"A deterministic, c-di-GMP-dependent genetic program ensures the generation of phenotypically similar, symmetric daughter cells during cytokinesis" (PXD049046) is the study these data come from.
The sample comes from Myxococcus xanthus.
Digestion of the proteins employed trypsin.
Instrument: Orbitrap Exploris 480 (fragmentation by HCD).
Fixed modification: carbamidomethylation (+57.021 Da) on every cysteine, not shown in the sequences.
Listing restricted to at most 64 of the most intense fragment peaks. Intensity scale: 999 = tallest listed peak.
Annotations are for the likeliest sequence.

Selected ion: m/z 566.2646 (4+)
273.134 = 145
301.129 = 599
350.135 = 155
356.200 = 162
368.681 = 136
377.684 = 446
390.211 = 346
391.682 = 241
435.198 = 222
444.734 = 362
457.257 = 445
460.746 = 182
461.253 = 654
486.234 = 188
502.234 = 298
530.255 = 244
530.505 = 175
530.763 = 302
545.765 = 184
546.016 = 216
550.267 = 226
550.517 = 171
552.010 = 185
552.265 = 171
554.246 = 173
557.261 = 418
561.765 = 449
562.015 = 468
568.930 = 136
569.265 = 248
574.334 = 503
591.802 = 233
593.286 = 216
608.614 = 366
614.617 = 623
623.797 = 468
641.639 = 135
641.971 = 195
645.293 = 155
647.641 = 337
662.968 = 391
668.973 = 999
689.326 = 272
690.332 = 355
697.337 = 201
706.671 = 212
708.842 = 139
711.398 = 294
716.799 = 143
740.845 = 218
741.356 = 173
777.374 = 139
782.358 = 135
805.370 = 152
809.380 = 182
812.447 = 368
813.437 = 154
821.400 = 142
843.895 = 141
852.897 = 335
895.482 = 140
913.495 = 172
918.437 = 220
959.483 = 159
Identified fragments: [(273.134, "internal YH-28"), (301.129, "internal YH"), (350.135, "internal SFD"), (356.200, "y6(2+)"), (390.211, "y3"), (391.682, "b7(2+)"), (435.198, "b8(2+)"), (461.253, "y4"), (530.255, "y18(4+)"), (530.505, "y18(4+) isotope"), (530.763, "y9(2+)"), (550.267, "precursor-64(4+)"), (550.517, "precursor-64(4+) isotope"), (552.010, "y19(4+)"), (552.265, "y19(4+) isotope"), (561.765, "precursor-18(4+)"), (562.015, "precursor-17(4+)"), (568.930, "y15(3+)"), (569.265, "y15(3+) isotope"), (574.334, "y5"), (591.802, "y11-64(2+)"), (614.617, "y16(3+)"), (623.797, "y11(2+)"), (645.293, "b6"), (668.973, "y17(3+)"), (697.337, "y12(2+)"), (706.671, "y18(3+)"), (711.398, "y6"), (716.799, "b13-18(2+)"), (740.845, "y13(2+)"), (777.374, "y14-64(2+)"), (782.358, "b7"), (809.380, "y14(2+)"), (812.447, "y7"), (843.895, "y15-18(2+)"), (852.897, "y15(2+)"), (895.482, "y8-64"), (959.483, "y8")]
Best candidate: GSIYHSHSFDATM(ox)THIAGWK (99%)
Modifications: oxidation on M13; Calculated monoisotopic mass: 2261.0324 Da; Bond coverage: 16 of 19; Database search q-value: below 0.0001; Observed mass: 2261.029 Da